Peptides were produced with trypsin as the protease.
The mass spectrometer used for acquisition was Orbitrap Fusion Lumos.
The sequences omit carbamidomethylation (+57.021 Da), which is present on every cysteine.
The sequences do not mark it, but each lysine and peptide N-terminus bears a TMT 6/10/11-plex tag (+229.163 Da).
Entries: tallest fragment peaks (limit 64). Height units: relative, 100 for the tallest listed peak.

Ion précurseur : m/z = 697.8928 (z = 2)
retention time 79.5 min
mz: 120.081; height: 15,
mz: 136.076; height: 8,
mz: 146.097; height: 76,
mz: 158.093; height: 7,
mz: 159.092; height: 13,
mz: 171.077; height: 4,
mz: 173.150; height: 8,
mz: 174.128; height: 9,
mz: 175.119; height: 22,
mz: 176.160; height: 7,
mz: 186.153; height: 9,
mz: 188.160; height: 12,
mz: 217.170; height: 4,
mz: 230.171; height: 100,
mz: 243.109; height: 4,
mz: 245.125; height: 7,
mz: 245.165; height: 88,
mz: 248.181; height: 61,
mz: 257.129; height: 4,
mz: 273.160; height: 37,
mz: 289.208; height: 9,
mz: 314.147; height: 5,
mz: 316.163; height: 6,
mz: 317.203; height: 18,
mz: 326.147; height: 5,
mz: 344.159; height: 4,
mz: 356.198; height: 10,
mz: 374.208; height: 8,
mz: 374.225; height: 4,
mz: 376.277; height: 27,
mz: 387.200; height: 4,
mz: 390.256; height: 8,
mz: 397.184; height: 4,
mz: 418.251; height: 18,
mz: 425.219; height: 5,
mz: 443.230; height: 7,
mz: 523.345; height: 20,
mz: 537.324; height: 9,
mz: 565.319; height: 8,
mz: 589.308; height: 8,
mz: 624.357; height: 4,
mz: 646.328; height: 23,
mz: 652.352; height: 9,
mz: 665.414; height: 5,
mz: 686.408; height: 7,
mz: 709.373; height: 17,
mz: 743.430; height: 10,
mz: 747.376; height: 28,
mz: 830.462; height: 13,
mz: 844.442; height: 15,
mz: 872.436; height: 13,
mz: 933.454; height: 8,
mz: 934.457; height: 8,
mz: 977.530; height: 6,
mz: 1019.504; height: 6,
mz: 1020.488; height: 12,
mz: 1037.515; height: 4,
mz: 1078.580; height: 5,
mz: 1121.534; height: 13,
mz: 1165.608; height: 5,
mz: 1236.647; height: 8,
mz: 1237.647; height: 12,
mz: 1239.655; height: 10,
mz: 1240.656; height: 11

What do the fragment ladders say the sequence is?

Neutral mass 1393.771 Da (precursor m/z 697.8928, 2+).

Take water plus a proton (19.018) as the start and read the y series from the C-terminus:
y1 376.277: +357.259 = K(+229.16)
y2 523.345: +147.068 = F
y3 686.408: +163.063 = Y
y4 743.430: +57.022 = G
y5 830.462: +87.032 = S
y6 977.530: +147.068 = F
y7 1078.580: +101.050 = T
MH+ minus the last y ion: 316.20 = S with the terminal +229.16

The b series goes from the N-terminus, and its starting value is a proton (1.007):
b1 317.203: +316.196 = S with the terminal +229.16
b2 418.251: +101.048 = T
b3 565.319: +147.068 = F
b4 652.352: +87.033 = S
b5 709.373: +57.021 = G
b6 872.436: +163.063 = Y
b7 1019.504: +147.068 = F
Spacing between the final b ion and MH+ minus water: 357.26 = K(+229.16)

Answer: the peptide is STFSGYFK, with calculated mass 1393.765 Da.

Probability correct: 0.99
Annotated peaks:
* 120.081 = F immonium
* 136.076 = Y immonium
* 230.171 = intact tag
* 289.208 = a1
* 317.203 = b1
* 376.277 = y1
* 390.256 = a2
* 418.251 = b2
* 523.345 = y2
* 537.324 = a3
* 565.319 = b3
* 624.357 = a4
* 652.352 = b4
* 686.408 = y3
* 709.373 = b5
* 743.430 = y4
* 830.462 = y5
* 844.442 = a6
* 872.436 = b6
* 977.530 = y6
* 1019.504 = b7
* 1078.580 = y7